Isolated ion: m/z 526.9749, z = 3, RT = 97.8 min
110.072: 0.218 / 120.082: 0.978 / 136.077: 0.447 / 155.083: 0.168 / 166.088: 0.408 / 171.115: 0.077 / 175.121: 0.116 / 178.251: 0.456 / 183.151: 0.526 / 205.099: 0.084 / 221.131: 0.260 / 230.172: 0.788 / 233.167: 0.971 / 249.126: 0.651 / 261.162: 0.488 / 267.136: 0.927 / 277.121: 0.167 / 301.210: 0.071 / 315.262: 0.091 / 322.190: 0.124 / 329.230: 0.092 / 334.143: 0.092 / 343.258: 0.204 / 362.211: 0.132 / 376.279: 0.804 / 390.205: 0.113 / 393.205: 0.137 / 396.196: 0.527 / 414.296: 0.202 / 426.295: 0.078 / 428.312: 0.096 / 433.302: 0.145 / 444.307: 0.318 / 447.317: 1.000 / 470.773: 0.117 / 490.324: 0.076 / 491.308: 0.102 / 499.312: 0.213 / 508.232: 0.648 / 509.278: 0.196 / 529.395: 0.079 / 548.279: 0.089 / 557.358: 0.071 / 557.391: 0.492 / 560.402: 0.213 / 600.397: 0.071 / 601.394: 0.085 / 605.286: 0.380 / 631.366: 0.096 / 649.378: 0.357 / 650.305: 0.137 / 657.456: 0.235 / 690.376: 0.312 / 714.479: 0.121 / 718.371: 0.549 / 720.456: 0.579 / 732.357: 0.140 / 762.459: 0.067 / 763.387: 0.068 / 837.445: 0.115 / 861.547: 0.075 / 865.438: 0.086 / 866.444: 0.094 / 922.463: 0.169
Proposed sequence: (+229.16)-M(+31.99)DPIFGPIAK(+229.16), probability 90%
PTMs: a TMT 6/10/11-plex tag on the N-terminus, dioxidation on M1 and a TMT 6/10/11-plex tag on K10 | Chemical formula: C67[13C]8H121N13[15N]2O19S | Monoisotopic mass: 1577.8893 Da | Mass error: +8.6 ppm | Bonds covered: 9 of 9 | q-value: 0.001 | Protein match: Catalase-peroxidase (katG, Q24YU1) | Position in protein: 376-385 | Stretches of unproven order: none
Fragment annotation:
110.072: 0.218 [none] / 120.082: 0.978 [F immonium] / 136.077: 0.447 [none] / 155.083: 0.168 [none] / 166.088: 0.408 [none] / 171.115: 0.077 [none] / 175.121: 0.116 [none] / 178.251: 0.456 [none] / 183.151: 0.526 [none] / 205.099: 0.084 [none] / 221.131: 0.260 [none] / 230.172: 0.788 [tag ion] / 233.167: 0.971 [none] / 249.126: 0.651 [none] / 261.162: 0.488 [none] / 267.136: 0.927 [none] / 277.121: 0.167 [none] / 301.210: 0.071 [none] / 315.262: 0.091 [none] / 322.190: 0.124 [none] / 329.230: 0.092 [y4++] / 334.143: 0.092 [none] / 343.258: 0.204 [none] / 362.211: 0.132 [none] / 376.279: 0.804 [y1] / 390.205: 0.113 [none] / 393.205: 0.137 [b1] / 396.196: 0.527 [none] / 414.296: 0.202 [none] / 426.295: 0.078 [none] / 428.312: 0.096 [none] / 433.302: 0.145 [none] / 444.307: 0.318 [none] / 447.317: 1.000 [y2] / 470.773: 0.117 [none] / 490.324: 0.076 [none] / 491.308: 0.102 [none] / 499.312: 0.213 [none] / 508.232: 0.648 [b2] / 509.278: 0.196 [none] / 529.395: 0.079 [none] / 548.279: 0.089 [none] / 557.358: 0.071 [none] / 557.391: 0.492 [none] / 560.402: 0.213 [y3] / 600.397: 0.071 [none] / 601.394: 0.085 [none] / 605.286: 0.380 [b3] / 631.366: 0.096 [none] / 649.378: 0.357 [none] / 650.305: 0.137 [none] / 657.456: 0.235 [y4] / 690.376: 0.312 [a4] / 714.479: 0.121 [y5] / 718.371: 0.549 [b4] / 720.456: 0.579 [none] / 732.357: 0.140 [none] / 762.459: 0.067 [none] / 763.387: 0.068 [none] / 837.445: 0.115 [a5] / 861.547: 0.075 [y6] / 865.438: 0.086 [b5] / 866.444: 0.094 [b5 iso1] / 922.463: 0.169 [b6]

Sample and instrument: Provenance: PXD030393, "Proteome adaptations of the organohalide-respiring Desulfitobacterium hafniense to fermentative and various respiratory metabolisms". Sampled organism(s): Desulfitobacterium hafniense DCB-2. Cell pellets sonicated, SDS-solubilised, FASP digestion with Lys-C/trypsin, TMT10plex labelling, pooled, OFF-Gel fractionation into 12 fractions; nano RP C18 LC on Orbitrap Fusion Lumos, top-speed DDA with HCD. Sample details: strain: DCB-2; material: cells; extract: OFF-Gel peptide fraction; fraction: 05. Proteins were digested with trypsin. Instrument = Orbitrap Fusion Lumos; fragmentation = HCD.